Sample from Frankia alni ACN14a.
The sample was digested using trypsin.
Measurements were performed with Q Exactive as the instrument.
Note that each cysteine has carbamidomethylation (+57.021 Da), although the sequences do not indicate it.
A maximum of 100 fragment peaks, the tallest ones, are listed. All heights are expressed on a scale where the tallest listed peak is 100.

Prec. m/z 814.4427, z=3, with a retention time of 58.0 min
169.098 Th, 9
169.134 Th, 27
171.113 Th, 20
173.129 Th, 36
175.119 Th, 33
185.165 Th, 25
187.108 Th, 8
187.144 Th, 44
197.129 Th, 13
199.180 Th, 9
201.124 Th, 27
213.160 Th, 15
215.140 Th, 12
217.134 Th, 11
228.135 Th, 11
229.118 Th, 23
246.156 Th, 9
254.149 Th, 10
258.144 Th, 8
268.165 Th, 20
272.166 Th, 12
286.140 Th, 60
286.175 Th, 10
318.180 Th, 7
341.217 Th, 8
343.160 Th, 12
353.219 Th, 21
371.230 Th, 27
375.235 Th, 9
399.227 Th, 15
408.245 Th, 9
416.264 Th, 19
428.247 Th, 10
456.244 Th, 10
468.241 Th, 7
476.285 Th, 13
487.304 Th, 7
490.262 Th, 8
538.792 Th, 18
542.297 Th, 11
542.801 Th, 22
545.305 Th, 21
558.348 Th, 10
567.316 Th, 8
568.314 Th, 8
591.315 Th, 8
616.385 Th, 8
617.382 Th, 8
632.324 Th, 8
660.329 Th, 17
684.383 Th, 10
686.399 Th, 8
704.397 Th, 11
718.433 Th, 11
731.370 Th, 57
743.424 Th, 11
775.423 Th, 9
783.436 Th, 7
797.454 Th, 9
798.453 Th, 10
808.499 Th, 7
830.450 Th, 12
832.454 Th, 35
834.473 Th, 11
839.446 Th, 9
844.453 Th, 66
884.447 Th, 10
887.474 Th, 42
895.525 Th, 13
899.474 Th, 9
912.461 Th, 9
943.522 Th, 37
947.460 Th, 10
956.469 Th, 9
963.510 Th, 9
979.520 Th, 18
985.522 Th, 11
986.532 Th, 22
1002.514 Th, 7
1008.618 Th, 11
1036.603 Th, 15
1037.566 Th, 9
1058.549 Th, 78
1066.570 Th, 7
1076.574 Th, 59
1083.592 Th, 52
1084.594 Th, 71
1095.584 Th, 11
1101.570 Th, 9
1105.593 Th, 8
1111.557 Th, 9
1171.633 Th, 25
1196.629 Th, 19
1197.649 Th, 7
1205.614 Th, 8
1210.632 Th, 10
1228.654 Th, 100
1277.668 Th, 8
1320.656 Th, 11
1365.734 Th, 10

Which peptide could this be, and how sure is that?
* TVAADKPVLLLDEPFGALDSITR [strong, 90%]

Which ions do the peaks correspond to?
{"y10-H2O": 1058.549, "y10": 1076.574, "b21^2+": 1083.592, "a2": 173.129, "y8": 832.454, "y1": 175.119, "b2": 201.124, "y9": 979.520, "y10^2+": 538.792, "b9": 895.525, "y4": 476.285, "y15^2+": 830.450, "b10": 1008.618, "y12": 1320.656, "y6": 704.397, "b3-H2O": 254.149, "y7": 775.423, "y9^2+": 490.262, "y11": 1205.614, "y5": 591.315, "b6-H2O": 568.314}

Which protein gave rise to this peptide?
ABC transporter ATP-binding protein (FRAAL1558, Q0RQG1), residues 170 to 192.

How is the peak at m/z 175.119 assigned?
At m/z 175.119: y1, corresponding to the last residue (R), charge 1+.